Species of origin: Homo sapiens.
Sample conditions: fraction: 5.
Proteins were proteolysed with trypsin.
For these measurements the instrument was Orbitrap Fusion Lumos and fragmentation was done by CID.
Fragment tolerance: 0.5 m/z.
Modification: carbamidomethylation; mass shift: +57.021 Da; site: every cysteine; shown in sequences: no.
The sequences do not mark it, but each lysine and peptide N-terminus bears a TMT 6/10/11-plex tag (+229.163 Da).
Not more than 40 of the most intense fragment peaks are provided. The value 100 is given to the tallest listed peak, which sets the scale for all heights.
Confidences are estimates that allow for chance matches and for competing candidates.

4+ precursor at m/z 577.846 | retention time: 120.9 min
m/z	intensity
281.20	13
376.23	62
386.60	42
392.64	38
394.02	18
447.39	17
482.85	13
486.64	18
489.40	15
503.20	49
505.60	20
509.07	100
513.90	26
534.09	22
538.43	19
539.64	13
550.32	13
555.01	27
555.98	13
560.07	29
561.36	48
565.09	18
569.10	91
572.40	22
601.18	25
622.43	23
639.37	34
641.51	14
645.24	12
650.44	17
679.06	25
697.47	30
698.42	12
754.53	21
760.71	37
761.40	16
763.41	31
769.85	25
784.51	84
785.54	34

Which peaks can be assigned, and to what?
376.23 → y(1)
447.39 → y(2)
555.01 → b(8)++
561.36 → y(3)
601.18 → y(9)++
650.44 → y(10)++
697.47 → b(4)
698.42 → b(4) isotope
760.71 → b(12)-H2O++
763.41 → y(12)++
784.51 → b(5)
785.54 → b(5) isotope

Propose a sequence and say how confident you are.
LQLLSPQVDINSPINAK (prob. 99%)

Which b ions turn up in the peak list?
b4, b5 and b8.

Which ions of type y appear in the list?
y1, y2, y3, y9, y10 and y12.